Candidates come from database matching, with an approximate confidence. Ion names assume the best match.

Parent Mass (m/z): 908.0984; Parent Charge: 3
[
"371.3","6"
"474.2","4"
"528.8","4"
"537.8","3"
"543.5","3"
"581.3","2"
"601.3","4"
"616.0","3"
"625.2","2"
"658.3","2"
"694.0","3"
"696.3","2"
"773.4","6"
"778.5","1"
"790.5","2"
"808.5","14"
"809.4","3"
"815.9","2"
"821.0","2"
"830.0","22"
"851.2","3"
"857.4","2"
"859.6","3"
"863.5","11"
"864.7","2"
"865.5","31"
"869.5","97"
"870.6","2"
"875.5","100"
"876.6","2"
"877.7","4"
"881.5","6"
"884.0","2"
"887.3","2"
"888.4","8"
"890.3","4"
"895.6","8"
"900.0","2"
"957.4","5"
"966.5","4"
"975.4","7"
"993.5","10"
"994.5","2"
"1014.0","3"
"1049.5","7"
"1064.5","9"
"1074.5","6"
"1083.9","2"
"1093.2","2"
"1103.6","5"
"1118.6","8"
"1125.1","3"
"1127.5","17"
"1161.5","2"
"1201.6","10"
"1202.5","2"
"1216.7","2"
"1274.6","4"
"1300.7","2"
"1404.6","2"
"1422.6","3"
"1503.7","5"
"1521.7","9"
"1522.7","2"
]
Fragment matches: y3 +PVR (371.3); y5 +SS(+79.97) (625.2); y6 +A (696.3); y9 +SPL (993.5); y10 +A (1064.5); y11 +H (1201.6); y11^2+ (601.3); y12 +V (1300.7); y22^2+ (1125.1); b2 +(+229.16)-ED (474.2); b5 +ALD (773.4); b6 +D (888.4); b8 +SV (1074.5); b12 (1422.6); b13 +V (1521.7); b14^2+ +H (830.0); b15^2+ +A (865.5); b18^2+ +SPL (1014.0); b19^2+ +A (1049.5); b23^2+ (1274.6); y8-H3PO4 (808.5); y9-H3PO4 (895.6); y11-H3PO4 (1103.6); b12-H2O (1404.6); b13-H2O (1503.7); b21-H3PO4^2+ (1127.5); prec-H3PO4^3+ (875.5); y9 M+1 (994.5); y11 M+1 (1202.5); b13 M+1 (1522.7)
Interpretation: (+229.16)-EDALDDSVSSSSVHASPLASS(+79.97)PVR
P(correct): 75%
Lower-ranked matches: (+229.16)-EDALDDSVSSSSVHASPLAS(+79.97)SPVR - 20%
Neutral mass: 2721.273 Da

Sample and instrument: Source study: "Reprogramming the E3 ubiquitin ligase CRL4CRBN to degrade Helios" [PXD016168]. The material is from Homo sapiens. Experimental condition: run type: fraction series; strain: Jurkat; material: cells; health: T-cell acute lymphoblastic leukemia cell line; time: 4 hours; tmt channels: vehicle (DMSO) x3, ALV1 1 µM, ALV2 1 µM; fraction: 2. Proteins were cut into peptides with trypsin. Measured on Orbitrap Fusion Lumos (CID). The fragment scans are low resolution (about ±0.5 m/z).